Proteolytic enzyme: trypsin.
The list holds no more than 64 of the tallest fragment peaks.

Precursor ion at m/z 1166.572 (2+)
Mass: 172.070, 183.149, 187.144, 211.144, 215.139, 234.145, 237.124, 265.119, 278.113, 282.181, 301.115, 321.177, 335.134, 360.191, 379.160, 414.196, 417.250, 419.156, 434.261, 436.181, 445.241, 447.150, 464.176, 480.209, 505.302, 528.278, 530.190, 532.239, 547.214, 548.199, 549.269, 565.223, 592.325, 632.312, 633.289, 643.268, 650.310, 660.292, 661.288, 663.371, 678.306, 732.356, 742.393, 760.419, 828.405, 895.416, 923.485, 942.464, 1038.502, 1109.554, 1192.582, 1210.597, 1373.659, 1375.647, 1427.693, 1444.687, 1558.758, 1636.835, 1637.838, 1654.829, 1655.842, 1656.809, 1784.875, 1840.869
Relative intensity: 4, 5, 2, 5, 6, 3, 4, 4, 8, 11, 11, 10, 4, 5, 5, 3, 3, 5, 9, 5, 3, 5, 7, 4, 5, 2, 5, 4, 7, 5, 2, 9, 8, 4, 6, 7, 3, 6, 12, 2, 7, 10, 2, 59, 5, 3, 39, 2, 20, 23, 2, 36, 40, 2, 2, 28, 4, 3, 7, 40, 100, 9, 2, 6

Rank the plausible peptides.
ITYNGEPLAYTADYPASALSSK (0.99)

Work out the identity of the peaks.
234.145 y2
321.177 y3
434.261 y4
505.302 y5
592.325 y6
663.371 y7
760.419 y8
923.485 y9
1038.502 y10
1109.554 y11
1210.597 y12
1373.659 y13
1444.687 y14
1654.829 y16
1840.869 y18
215.139 b2
549.269 b5
678.306 b6
1192.582 y12-18
1427.693 y14-17
1636.835 y16-18
360.191 b3-18
532.239 b5-17
660.292 b6-18
661.288 b6-17
942.464 b9-17
187.144 a2
650.310 a6
183.149 int(PL-28)
211.144 int(PL)
237.124 int(TY-28)
265.119 int(TY)
278.113 int(YN)
282.181 int(PLA)
301.115 int(NGE)
335.134 int(YNG)
379.160 int(TYN)
436.181 int(TYNG)
464.176 int(YNGE)

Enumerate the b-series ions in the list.
b2, b5 and b6.